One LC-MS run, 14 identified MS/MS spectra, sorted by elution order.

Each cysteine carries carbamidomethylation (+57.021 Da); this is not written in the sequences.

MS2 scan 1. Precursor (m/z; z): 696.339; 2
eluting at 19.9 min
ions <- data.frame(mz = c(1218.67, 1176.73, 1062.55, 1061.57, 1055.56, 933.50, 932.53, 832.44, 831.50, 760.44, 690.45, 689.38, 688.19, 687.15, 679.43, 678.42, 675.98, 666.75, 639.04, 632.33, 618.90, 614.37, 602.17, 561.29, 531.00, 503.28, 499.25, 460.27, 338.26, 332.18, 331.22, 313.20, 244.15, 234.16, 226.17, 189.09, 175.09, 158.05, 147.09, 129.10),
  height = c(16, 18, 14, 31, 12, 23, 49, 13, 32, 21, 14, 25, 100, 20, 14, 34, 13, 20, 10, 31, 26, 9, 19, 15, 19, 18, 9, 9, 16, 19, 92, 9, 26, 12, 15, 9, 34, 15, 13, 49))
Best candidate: DTDKTAASVGDPSK (99%)
From protein: Kinetoplast polyadenylation/uridylation factor 2 (Tb11.01.5980, Q381Z9); Position in protein: 33-46; Order not fixed by the main ion series: T2-D3, S8-V9, G10-D11
Assigned peaks: 147.09: y1 | 234.16: y2 | 331.22: y3 | 503.28: y5 | 689.38: y7 | 760.44: y8 | 831.50: y9 | 932.53: y10 | 531.00: y11 2+ | 639.04: y13 2+ | 332.18: b3 | 460.27: b4 | 561.29: b5 | 632.33: b6 | 1061.57: b11 | 129.10: y1-H2O | 313.20: y3-H2O | 614.37: b6-H2O | 189.09: a2 | 688.19: parent-NH3 2+ | 690.45: y7 13C | 832.44: y9 13C | 933.50: y10 13C | 1062.55: b11 13C

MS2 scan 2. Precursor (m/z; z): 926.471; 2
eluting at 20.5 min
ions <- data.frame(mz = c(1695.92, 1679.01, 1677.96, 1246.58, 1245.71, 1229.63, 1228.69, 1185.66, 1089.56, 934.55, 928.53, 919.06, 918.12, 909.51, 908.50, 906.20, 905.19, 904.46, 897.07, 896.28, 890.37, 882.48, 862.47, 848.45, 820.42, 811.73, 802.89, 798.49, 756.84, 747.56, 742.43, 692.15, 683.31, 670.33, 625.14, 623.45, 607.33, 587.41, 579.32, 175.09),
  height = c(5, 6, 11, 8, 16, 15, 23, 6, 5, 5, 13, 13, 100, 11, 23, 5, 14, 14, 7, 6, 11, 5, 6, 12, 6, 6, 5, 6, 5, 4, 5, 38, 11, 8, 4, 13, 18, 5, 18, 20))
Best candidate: VLQEHPTETTEQQRR (99%)
From protein: Kinteoplast poly(A) polymerase complex 1 subunit (Tb11.01.7510, Q381K1); Position in protein: 111-125; Order not fixed by the main ion series: V1-L2, P6-E8, T9-E11, Q12-R14
Assigned peaks: 175.09: y1 | 587.41: y4 | 1245.71: y10 | 623.45: y10 2+ | 692.15: y11 2+ | 756.84: y12 2+ | 820.42: y13 2+ | 607.33: b5 | 934.55: b8 | 1677.96: b14 | 1228.69: y10-NH3 | 747.56: y12-H2O 2+ | 579.32: a5 | 683.31: y11-H2O 2+ or y11-NH3 2+ | 1229.63: y10-NH3 13C | 1246.58: y10 13C | 1679.01: b14 13C

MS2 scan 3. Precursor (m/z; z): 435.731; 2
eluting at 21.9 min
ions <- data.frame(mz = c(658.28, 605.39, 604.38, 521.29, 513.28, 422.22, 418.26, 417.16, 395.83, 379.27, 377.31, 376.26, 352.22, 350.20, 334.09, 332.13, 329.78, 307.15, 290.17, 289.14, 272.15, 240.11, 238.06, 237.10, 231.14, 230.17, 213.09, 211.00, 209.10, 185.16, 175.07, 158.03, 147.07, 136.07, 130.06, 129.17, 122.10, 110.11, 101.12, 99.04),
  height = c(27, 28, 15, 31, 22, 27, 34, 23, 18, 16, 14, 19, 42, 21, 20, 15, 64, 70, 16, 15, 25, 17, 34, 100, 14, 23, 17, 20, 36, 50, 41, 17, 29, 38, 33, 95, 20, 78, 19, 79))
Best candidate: LVHVDCK (99%)
From protein: Electron transfer flavoprotein-ubiquinone oxidoreductase (Tb08.29O4.390, Q57VN1); Position in protein: 381-387; Order not fixed by the main ion series: none
Assigned peaks: 147.07: y1 | 307.15: y2 | 422.22: y3 | 521.29: y4 | 658.28: y5 | 329.78: y5 2+ | 379.27: y6 2+ | 213.09: b2 | 350.20: b3 | 129.17: y1-H2O | 289.14: y2-H2O | 332.13: b3-H2O | 185.16: a2 | 110.11: immonium H

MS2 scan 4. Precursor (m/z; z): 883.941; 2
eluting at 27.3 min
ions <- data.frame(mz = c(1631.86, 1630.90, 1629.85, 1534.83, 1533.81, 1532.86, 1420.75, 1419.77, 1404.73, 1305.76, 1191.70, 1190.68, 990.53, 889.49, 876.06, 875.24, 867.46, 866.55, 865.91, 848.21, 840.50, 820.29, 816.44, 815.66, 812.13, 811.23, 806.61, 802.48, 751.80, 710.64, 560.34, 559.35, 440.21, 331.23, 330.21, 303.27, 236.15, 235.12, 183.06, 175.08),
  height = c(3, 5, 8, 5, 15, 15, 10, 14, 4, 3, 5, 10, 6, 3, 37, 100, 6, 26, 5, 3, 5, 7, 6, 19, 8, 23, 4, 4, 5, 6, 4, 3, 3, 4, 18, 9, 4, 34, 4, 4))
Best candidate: HPLNDSLTNEEVDRK (99%)
From protein: Complex 1 LYR protein domain-containing protein (Tb11.02.1020, Q386F8); Position in protein: 89-103; Order not fixed by the main ion series: S6-L7, N9-D13
Assigned peaks: 303.27: y2 | 889.49: y7 | 990.53: y8 | 1190.68: y10 | 1305.76: y11 | 1419.77: y12 | 710.64: y12 2+ | 1532.86: y13 | 1629.85: y14 | 815.66: y14 2+ | 235.12: b2 | 811.23: b14 2+ | 806.61: y14-H2O 2+ | 330.21: b3-H2O | 559.35: b5-H2O | 560.34: b5-NH3 | 875.24: parent-H2O 2+ | 1191.70: y10 13C | 1420.75: y12 13C | 1533.81: y13 13C | 1630.90: y14 13C

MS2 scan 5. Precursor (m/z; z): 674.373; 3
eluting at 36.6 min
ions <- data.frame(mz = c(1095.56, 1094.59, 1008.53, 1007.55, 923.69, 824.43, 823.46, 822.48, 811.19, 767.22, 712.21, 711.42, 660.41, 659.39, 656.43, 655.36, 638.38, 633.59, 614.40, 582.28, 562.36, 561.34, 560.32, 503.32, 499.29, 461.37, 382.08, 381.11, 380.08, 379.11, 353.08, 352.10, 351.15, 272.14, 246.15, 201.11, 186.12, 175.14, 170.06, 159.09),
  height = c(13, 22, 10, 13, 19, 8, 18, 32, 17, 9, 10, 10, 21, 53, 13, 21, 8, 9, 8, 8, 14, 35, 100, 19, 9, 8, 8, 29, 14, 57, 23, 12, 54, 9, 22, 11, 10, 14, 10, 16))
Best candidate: EAAEAQGVVDKPLVDVKPR (90%)
From protein: Uncharacterized protein (Tb07.22O10.380, Q57XN5); Position in protein: 767-785; Order not fixed by the main ion series: E1-A2, A3-E4, A5-Q6, G7-V8, V9-D10, P12-V14, V16-P18
Assigned peaks: 175.14: y1 | 499.29: y4 | 614.40: y5 | 923.69: y8 | 351.15: y9 3+ | 633.59: y11 2+ | 711.42: y13 2+ | 811.19: y15 2+ | 201.11: b2 | 582.28: b6-H2O | 272.14: y2 or b3

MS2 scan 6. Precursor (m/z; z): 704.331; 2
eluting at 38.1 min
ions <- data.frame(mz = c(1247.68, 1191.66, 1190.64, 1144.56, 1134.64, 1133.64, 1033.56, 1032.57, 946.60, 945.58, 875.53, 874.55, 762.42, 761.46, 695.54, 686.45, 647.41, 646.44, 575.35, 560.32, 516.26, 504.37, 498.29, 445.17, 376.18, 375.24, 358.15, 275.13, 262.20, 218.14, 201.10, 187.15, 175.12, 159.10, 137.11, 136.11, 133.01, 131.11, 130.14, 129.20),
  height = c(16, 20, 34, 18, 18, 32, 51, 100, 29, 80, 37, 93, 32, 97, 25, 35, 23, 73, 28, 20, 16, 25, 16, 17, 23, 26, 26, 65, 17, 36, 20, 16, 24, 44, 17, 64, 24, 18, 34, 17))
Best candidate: CGGTSALDAAELSR (99%)
From protein: Uncharacterized protein (Tb08.10K10.250, Q57YT8); Position in protein: 49-62; Order not fixed by the main ion series: none
Assigned peaks: 175.12: y1 | 262.20: y2 | 375.24: y3 | 504.37: y4 | 575.35: y5 | 646.44: y6 | 761.46: y7 | 874.55: y8 | 945.58: y9 | 1032.57: y10 | 1133.64: y11 | 1190.64: y12 | 1247.68: y13 | 218.14: b2 | 275.13: b3 | 376.18: b4 | 201.10: b2-NH3 | 358.15: b4-H2O | 445.17: b5-H2O | 516.26: b6-H2O | 133.01: a1 | 695.54: parent-H2O 2+ | 875.53: y8 13C | 946.60: y9 13C | 1134.64: y11 13C | 1191.66: y12 13C

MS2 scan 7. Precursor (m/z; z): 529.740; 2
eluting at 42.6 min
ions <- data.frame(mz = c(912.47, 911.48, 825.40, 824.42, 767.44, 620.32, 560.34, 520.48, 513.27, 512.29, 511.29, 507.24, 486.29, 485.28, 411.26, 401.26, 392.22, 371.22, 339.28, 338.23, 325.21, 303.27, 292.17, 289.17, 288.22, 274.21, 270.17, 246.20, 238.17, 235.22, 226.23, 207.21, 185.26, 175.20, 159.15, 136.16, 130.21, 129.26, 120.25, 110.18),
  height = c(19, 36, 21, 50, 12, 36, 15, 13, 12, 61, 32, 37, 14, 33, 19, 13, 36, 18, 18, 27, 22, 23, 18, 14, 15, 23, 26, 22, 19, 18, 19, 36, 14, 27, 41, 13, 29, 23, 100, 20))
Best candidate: FSGFIDCGR (99%)
From protein: Neomycin phosphotranferase (Tb427.BES129.1, B3GVE8); Position in protein: 203-211; Order not fixed by the main ion series: C7-G8
Assigned peaks: 175.20: y1 | 392.22: y3 | 507.24: y4 | 620.32: y5 | 767.44: y6 | 824.42: y7 | 911.48: y8 | 235.22: b2 | 292.17: b3 | 274.21: b3-H2O | 207.21: a2 | 411.26: a4 | 825.40: y7 13C | 912.47: y8 13C

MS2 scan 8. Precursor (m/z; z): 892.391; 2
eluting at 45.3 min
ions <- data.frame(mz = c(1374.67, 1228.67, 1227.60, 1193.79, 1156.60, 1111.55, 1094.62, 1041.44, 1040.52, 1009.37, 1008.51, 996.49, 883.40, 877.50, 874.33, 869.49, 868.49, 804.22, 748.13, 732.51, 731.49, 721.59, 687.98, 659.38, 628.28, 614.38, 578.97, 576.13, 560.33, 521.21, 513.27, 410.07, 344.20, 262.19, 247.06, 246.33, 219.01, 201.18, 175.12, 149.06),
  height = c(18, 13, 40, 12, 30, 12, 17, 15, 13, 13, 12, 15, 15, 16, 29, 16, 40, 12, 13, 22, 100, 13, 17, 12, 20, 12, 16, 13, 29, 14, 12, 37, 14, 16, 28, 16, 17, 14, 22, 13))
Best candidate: DMYFACQHPLMQSR (99%)
From protein: Uncharacterized protein (Tb07.5F10.840, Q57UM3); Position in protein: 611-624; Order not fixed by the main ion series: D1-M2, P9-L10, M11-Q12
Assigned peaks: 175.12: y1 | 262.19: y2 | 521.21: y4 | 731.49: y6 | 868.49: y7 | 996.49: y8 | 1156.60: y9 | 578.97: y9 2+ | 1227.60: y10 | 614.38: y10 2+ | 1374.67: y11 | 687.98: y11 2+ | 247.06: b2 | 410.07: b3 | 628.28: b5 | 219.01: a2 | 883.40: parent-H2O 2+ | 732.51: y6 13C | 869.49: y7 13C | 1228.67: y10 13C

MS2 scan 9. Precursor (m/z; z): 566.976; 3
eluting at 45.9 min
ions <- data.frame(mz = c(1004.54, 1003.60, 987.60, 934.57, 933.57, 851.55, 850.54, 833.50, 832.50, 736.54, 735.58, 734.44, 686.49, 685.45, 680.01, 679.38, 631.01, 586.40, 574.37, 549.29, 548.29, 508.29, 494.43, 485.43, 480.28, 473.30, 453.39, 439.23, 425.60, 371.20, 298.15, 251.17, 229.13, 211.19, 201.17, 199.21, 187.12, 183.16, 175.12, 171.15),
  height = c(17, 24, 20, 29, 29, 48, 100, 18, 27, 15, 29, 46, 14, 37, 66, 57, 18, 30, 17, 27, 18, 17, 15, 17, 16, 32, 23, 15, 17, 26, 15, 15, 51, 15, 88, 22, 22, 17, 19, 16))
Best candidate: DIIPLCHPSVAAHLR (99%)
From protein: Uncharacterized protein (Tb10.26.0440, Q389J4); Position in protein: 809-823; Order not fixed by the main ion series: D1-I2, P8-L14
Assigned peaks: 175.12: y1 | 850.54: y8 | 987.60: y9 | 494.43: y9 2+ | 574.37: y10 2+ | 631.01: y11 2+ | 679.38: y12 2+ | 453.39: y12 3+ | 229.13: b2 | 439.23: b4 | 549.29: y5-H2O | 211.19: b2-H2O | 508.29: b9-H2O 2+ | 201.17: a2 | 851.55: y8 13C

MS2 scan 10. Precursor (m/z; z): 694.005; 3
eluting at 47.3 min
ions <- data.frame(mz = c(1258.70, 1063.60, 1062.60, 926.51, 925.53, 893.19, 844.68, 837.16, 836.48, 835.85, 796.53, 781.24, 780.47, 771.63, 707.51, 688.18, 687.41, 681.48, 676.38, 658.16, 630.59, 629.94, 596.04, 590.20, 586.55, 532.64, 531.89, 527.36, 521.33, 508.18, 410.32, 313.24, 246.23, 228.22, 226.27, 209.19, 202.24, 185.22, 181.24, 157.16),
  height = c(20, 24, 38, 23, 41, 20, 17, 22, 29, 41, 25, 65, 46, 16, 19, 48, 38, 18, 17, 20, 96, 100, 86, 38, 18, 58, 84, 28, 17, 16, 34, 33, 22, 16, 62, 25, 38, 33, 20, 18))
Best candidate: (pyro)-QPSPQWDPVHEDINAHVK (99%)
From protein: Uncharacterized protein (Tb08.26A17.130, Q57XF5); Position in protein: 39-56; Order not fixed by the main ion series: Q1-P2, P8-V9, I13-H16, V17-K18
Assigned peaks: 246.23: y2 | 681.48: y6 | 796.53: y7 | 925.53: y8 | 1062.60: y9 | 531.89: y9 2+ | 1258.70: y11 | 629.94: y11 2+ | 687.41: y12 2+ | 780.47: y13 2+ | 844.68: y14 2+ | 893.19: y15 2+ | 596.04: y15 3+ | 209.19: b2 | 521.33: b5 | 707.51: b6 | 771.63: y13-H2O 2+ | 181.24: a2 | 688.18: parent-H2O 3+ | 926.51: y8 13C | 1063.60: y9 13C

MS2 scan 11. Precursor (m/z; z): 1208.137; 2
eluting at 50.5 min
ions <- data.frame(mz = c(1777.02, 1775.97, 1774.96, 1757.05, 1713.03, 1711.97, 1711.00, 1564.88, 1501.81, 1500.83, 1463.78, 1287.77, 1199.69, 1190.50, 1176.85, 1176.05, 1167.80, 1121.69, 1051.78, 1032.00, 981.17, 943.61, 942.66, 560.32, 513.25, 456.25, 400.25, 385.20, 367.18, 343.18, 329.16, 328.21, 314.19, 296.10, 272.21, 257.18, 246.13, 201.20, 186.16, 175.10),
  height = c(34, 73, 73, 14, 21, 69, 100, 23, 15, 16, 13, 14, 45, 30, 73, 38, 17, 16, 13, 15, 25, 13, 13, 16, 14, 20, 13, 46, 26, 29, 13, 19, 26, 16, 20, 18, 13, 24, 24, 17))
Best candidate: EAIAAGKPITLNDDVM(ox)NATSLVR (90%)
From protein: Uncharacterized protein (Tb09.160.4750, Q38ET1); Position in protein: 360-382; Order not fixed by the main ion series: E1-A2, P8-I9, L11-D13, D14-V22
Assigned peaks: 175.10: y1 | 1121.69: y10 | 1463.78: y13 | 1564.88: y14 | 1774.96: y16 | 1051.78: y20 2+ | 201.20: b2 | 314.19: b3 | 385.20: b4 | 456.25: b5 | 513.25: b6 | 257.18: y2-NH3 | 296.10: b3-H2O | 367.18: b4-H2O | 1775.97: y16 13C

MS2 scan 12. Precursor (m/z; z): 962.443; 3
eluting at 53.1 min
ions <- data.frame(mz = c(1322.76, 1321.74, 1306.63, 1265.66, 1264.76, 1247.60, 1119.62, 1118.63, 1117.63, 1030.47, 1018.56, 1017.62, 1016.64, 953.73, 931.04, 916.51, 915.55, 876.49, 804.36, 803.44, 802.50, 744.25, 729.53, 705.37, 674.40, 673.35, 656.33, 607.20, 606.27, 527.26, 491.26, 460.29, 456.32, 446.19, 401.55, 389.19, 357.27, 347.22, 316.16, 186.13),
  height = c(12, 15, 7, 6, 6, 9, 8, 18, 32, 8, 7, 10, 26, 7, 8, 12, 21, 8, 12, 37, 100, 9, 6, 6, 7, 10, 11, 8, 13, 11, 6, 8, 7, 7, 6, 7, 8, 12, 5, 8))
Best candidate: GKNCNVAGDNFEEEGFTTLPVCVAEK (99%)
From protein: Uncharacterized protein (Tb10.26.0630, Q389K6); Position in protein: 746-771; Order not fixed by the main ion series: G1-K2, N3-C4, N5-V6, G8-N10, F11-E12, A24-K26
Assigned peaks: 347.22: y3 | 446.19: y4 | 606.27: y5 | 705.37: y6 | 802.50: y7 | 915.55: y8 | 1016.64: y9 | 1117.63: y10 | 1264.76: y11 | 1321.74: y12 | 186.13: b2 | 460.29: b4 | 673.35: b6 | 744.25: b7 | 1030.47: b10 | 1306.63: b12 | 1247.60: y11-NH3 | 656.33: b6-NH3 | 803.44: y7 13C | 1017.62: y9 13C | 1118.63: y10 13C | 1322.76: y12 13C

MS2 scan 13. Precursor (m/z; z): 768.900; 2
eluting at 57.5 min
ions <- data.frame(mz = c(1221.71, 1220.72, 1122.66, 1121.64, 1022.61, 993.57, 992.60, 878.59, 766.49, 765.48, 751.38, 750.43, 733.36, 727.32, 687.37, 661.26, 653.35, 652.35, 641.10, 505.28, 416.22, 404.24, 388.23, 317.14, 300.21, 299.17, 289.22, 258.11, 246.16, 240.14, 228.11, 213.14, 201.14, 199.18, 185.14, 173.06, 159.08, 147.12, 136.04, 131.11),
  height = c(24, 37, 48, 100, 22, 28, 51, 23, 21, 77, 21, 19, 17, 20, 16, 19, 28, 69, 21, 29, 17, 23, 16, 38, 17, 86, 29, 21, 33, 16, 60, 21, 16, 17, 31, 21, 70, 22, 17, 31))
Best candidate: SASAVENLLFTDAAK (99%)
From protein: RNA-editing complex protein nuclease, putative KREPB1 (KREPB1, Q4GZ50); Position in protein: 130-144; Order not fixed by the main ion series: S1-A2
Assigned peaks: 147.12: y1 | 289.22: y3 | 404.24: y4 | 505.28: y5 | 652.35: y6 | 765.48: y7 | 878.59: y8 | 992.60: y9 | 1121.64: y10 | 1220.72: y11 | 159.08: b2 | 246.16: b3 | 317.14: b4 | 416.22: b5 | 201.14: y2-NH3 | 228.11: b3-H2O | 299.17: b4-H2O | 131.11: a2 | 388.23: a5 | 653.35: y6 13C | 766.49: y7 13C | 993.57: y9 13C | 1122.66: y10 13C | 1221.71: y11 13C

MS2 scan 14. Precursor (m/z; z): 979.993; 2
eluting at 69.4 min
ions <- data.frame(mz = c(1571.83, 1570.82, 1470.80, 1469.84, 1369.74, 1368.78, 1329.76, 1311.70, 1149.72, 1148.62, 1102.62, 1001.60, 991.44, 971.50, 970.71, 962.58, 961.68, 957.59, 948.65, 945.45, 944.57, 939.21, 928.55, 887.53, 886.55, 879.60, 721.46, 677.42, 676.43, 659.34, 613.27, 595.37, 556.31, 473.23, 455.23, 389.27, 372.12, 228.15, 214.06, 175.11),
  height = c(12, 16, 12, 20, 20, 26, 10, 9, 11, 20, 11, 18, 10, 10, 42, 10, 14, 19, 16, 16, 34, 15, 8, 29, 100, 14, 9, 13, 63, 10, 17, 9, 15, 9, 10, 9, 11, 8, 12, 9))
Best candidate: QLM(ox)TTGYFDPIPFGSLR (99%)
From protein: Protein arginine methyltransferase NDUFAF7 (Tb07.28B13.750, Q57WE9); Position in protein: 112-128; Order not fixed by the main ion series: Q1-M3, P10-I11, P12-L16
Assigned peaks: 175.11: y1 | 676.43: y6 | 886.55: y8 | 1001.60: y9 | 1148.62: y10 | 1311.70: y11 | 1368.78: y12 | 1469.84: y13 | 1570.82: y14 | 389.27: b3 | 659.34: y6-NH3 | 372.12: b3-NH3 | 473.23: b4-NH3 | 214.06: a2 | 970.71: parent-H2O 2+ | 677.42: y6 13C | 887.53: y8 13C | 1149.72: y10 13C | 1369.74: y12 13C | 1470.80: y13 13C | 1571.83: y14 13C

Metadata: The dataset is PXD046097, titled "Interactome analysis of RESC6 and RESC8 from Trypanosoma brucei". The sample material stems from Trypanosoma brucei. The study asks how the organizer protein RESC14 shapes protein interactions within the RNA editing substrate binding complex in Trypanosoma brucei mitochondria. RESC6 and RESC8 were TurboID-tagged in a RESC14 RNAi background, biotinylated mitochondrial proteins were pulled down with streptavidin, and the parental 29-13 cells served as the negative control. Experimental condition: strain: procyclic form 29-13; material: mitochondrial extract; extract: streptavidin pulldown of biotinylated proteins; genotype: RESC6-TurboID, RESC14 RNAi. The proteins underwent trypsin digestion. Instrument: Orbitrap Fusion Lumos (fragmentation by HCD). MS2 resolution: low (0.5 m/z tolerance).